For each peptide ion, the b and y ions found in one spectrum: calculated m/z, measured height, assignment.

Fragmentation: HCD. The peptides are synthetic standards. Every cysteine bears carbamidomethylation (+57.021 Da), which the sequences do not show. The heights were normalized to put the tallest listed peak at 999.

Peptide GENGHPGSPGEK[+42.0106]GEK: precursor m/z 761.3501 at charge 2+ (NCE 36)
147.113 100 y1
187.071 50 b2
276.155 20 y2
301.114 20 b3
333.177 120 y3
358.136 20 b4
495.195 440 b5
503.282 250 y4
514.256 30 y10 2+
582.786 20 y11 2+
592.247 20 b6
632.325 20 y5
668.318 20 y13 2+
689.346 50 y6
736.301 70 b8
786.399 549 y7
873.431 140 y8
930.453 130 y9
1019.418 80 b11
1027.505 999 y10

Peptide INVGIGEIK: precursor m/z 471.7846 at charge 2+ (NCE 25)
147.113 60 y1
228.134 929 b2
260.197 120 y2
327.203 130 b3
358.221 30 y7 2+
384.224 40 b4
389.239 10 y3
415.243 20 y8 2+
446.261 330 y4
497.308 20 b5
559.345 170 y5
616.366 989 y6
683.372 20 b7
715.435 999 y7
829.478 579 y8

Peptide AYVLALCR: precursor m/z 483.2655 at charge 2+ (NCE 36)
175.119 180 y1
235.108 719 b2
334.176 110 b3
335.150 80 y2
448.234 210 y3
519.271 749 y4
632.355 999 y5
731.423 619 y6
894.487 20 y7